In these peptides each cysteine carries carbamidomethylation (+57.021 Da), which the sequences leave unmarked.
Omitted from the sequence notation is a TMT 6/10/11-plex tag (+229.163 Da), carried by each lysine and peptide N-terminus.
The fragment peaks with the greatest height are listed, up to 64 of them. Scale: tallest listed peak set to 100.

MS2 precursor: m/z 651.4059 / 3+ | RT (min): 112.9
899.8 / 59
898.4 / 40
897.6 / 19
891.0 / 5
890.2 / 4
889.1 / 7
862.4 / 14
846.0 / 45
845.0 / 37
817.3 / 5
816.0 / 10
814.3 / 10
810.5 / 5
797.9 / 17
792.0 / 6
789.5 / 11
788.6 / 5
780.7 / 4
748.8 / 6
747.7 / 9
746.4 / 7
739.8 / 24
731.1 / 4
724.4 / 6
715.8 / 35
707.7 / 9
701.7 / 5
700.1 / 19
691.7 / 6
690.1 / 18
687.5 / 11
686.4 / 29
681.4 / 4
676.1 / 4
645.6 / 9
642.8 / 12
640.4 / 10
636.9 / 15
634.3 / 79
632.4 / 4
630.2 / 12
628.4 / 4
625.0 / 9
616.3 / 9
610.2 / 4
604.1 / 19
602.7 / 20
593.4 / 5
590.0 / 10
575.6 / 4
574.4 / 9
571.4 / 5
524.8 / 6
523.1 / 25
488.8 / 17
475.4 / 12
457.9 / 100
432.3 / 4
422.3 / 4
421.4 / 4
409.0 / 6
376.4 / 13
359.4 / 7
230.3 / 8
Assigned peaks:
376.4  y1
475.4  y2
571.4  b3
574.4  y3
575.6  y3 isotope
604.1  b6^2
628.4  y4-NH3
634.3  y7^2
686.4  b4
687.5  b4 isotope
690.1  b8^2
691.7  y8^2
739.8  b9^2 or y9-NH3^2
746.4  y5
797.9  y10^2
Best candidate: EVIDKYTAVVK (0.99)
Precursor error: -0.2 ppm
Intensity explained: 27%
Bond coverage: 7 of 10
Protein: DNA/RNA-binding protein KIN17 (KIN, O60870)
Protein positions: 307-317

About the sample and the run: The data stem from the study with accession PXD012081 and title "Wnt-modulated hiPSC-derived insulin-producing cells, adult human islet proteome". Source organism: Homo sapiens. Experimental condition: run type: fraction series; material: hiPSC-derived pancreatic endocrine cells and adult pancreatic islets (mixed in TMT pool); extract: basic pH reversed-phase peptide fraction. Cleavage enzyme: trypsin. Instrument: Orbitrap Fusion, CID. MS2 resolution: low (0.5 m/z tolerance).